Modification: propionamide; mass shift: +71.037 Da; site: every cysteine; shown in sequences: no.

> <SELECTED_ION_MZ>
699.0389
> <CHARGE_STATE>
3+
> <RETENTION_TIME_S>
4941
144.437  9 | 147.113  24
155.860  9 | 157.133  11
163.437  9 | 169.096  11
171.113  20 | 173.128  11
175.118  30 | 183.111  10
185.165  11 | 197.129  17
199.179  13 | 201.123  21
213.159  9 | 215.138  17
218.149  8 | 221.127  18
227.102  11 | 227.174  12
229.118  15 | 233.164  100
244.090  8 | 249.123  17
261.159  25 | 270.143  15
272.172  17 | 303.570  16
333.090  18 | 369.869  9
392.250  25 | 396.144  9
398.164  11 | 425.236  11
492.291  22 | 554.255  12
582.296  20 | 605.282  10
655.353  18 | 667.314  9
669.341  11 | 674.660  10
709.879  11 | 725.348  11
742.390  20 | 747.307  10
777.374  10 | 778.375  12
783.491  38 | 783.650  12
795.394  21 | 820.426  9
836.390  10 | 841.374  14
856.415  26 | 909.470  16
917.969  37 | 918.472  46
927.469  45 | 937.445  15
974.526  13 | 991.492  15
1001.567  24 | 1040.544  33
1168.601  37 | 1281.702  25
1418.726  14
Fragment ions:
y1 175.118
y4 492.291
y5 655.353
y6 742.390
y7 856.415
y8 927.469
y9 1040.544
y10 1168.601
y11 1281.702
y12 1418.726
y12^2 709.879
y16^2 917.969
y17^2 991.492
b2 261.159
y6-17 725.348
b8-18 909.470
a2 233.164
y16^2 13C 918.472
Proposed sequence: LFSTVEHLQLANSYGLFR
Certainty: firm
PTMs: none
Formula: C97H147N25O27
Precursor error: +2.4 ppm
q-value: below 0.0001
Taxon: Bos taurus
Residues whose order the peaks leave open: S3-E6, G15-F17

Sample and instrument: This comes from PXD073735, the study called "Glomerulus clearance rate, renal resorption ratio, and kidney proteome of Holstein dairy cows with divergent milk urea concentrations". Species sampled: Bos taurus. The sample: strain: German Holstein; material: kidney cortex and medulla; medium: total mixed ration, 15% crude protein. Enzymatic digestion was performed using trypsin. Note that the instrument was Q Exactive HF.